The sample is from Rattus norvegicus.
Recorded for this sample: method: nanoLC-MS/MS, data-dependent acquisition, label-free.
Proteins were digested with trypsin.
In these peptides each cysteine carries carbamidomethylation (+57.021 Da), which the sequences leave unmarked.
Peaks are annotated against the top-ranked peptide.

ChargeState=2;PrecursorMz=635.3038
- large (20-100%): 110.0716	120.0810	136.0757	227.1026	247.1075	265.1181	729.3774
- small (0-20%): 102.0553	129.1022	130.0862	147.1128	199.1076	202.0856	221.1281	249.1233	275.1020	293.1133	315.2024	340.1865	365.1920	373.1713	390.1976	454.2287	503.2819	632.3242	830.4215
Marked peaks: y1 +K 147.1128, y3 +NE 390.1976, y4 +L 503.2819, y5 +E 632.3242, y6 +P 729.3774, y6 2+ 365.1920, y7 +T 830.4215, b2 +EY 293.1133, y1-H2O 129.1022, y1-NH3 130.0862, y3-NH3 373.1713, b2-H2O 275.1020, a1 102.0553, a2 265.1181, int(TP) 199.1076, int(FT-CO) 221.1281, int(PE) 227.1026, int(FT) 249.1233, int(PEL) 340.1865, int(PELN) 454.2287, Imm-F 120.0810, Imm-Y 136.0757
Match: EYFTPELNEK
Reliability: high
Lower-ranked matches: none in contention
Molecular formula: C58H84N12O20
Precursor mass error: +0.4 ppm
Matched intensity: 85%
Backbone bonds with an ion: 7 of 9
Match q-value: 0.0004
Stretches of unproven order: E1-Y2, N8-E9